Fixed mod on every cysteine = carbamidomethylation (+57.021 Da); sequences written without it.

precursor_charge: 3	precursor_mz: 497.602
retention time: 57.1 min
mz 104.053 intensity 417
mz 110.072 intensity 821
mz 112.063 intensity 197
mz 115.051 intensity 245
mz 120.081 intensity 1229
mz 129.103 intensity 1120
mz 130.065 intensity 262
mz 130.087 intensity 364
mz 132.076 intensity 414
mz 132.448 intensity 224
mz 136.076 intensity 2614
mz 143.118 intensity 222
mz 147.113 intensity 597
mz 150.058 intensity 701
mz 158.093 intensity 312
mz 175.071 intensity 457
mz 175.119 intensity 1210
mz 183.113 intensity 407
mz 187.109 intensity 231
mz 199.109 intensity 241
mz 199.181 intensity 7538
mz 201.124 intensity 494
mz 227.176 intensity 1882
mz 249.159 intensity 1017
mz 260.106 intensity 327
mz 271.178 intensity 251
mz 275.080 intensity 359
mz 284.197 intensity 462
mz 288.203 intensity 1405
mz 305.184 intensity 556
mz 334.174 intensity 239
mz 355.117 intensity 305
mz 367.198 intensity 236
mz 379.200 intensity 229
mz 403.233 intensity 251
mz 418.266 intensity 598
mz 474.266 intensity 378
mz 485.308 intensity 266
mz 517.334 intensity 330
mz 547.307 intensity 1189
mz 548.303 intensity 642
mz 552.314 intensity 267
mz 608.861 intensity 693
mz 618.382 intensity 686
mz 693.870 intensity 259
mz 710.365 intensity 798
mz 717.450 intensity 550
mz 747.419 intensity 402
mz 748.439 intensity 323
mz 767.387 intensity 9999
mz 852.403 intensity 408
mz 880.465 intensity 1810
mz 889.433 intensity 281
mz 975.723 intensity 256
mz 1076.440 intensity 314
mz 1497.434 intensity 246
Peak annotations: 147.11: y1 +K, 305.18: y3 +SA, 418.27: y4 +I, 517.33: y5 +V, 618.38: y6 +T, 747.42: y7 +E, 552.31: y10 2+ +DKI, 608.86: y11 2+ +I, 275.08: b2 +NC, 129.10: y1-H2O, 130.09: y1-NH3, 201.12: y2-NH3
Peptide: NCIDKIETVISAK - 90%
PTMs: only the fixed ones | Chemical formula: C63H111N17O22S | Calculated mass: 1489.7810 Da | Intensity explained: 13% | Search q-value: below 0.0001 | Protein match: Tetraspanin-2 (Tspan2, Q922J6) | Protein positions: 173-185 | Neutral mass: 1489.784 Da
Looks chimeric with: ILGYMQLR (2+, m/z 497.28): 175.12: y1, 227.18: b2, 284.20: b3, 288.20: y2, 710.37: y5, 767.39: y6, 880.47: y7

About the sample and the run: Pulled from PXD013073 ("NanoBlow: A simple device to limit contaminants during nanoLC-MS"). This one is from Mus musculus. Conditions of this sample: material: brain tryptic digest; dose: 100 ng peptide injected. Enzyme: trypsin. Spectra were recorded on Q Exactive using HCD fragmentation.